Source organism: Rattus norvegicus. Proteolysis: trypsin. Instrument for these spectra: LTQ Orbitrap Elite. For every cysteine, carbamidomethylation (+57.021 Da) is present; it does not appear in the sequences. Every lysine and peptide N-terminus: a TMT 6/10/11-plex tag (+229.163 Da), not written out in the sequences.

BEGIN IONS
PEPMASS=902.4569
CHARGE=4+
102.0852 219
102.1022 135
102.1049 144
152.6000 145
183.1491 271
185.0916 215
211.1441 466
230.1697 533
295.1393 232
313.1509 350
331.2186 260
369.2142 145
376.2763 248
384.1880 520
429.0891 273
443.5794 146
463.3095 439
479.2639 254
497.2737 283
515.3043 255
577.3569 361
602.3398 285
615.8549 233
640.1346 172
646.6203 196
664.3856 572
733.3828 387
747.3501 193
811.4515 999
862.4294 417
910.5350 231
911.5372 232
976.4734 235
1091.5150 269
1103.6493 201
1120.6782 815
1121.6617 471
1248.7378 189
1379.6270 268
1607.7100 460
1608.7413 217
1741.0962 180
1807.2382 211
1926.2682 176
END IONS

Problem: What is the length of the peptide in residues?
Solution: Residue count: 30.

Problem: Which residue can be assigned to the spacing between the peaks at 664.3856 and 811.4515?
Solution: The residue matching the gap of 147.0659 is phenylalanine (F), residue mass 147.0684.

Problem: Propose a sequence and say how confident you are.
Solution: TPSSMENDSSNLDPSQAPSLAQPLVFSNSK (0.99)

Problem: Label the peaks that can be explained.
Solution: 811.4515 -> y5, 1120.6782 -> y8, 664.3856 -> y4, 384.1880 -> int. PSQA, 211.1441 -> int. PL, 1607.7100 -> b13, 463.3095 -> y2, 862.4294 -> b6, 733.3828 -> b5, 577.3569 -> y3, 313.1509 -> int. PSQ, 602.3398 -> b4, 497.2737 -> int. PSLAQ, 183.1491 -> int. PL-CO, 1091.5150 -> b8, 1379.6270 -> b11, 331.2186 -> b1, 515.3043 -> b3, 376.2763 -> y1, 976.4734 -> b7, 615.8549 -> y9-H2O²⁺, 911.5372 -> y6 13C, 910.5350 -> y6, 185.0916 -> int. PS, 1103.6493 -> y8-NH3, 1248.7378 -> y9, 369.2142 -> int. APSL

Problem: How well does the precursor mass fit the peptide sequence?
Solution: The expected m/z is 902.4554, making the error +1.7 ppm.

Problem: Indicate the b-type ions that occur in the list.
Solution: b1, b3, b4, b5, b6, b7, b8, b11 and b13.

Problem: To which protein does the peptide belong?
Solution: Ubiquitin associated protein 2-like (Ubap2l, A0A8I5ZUK2), residues 327 to 356.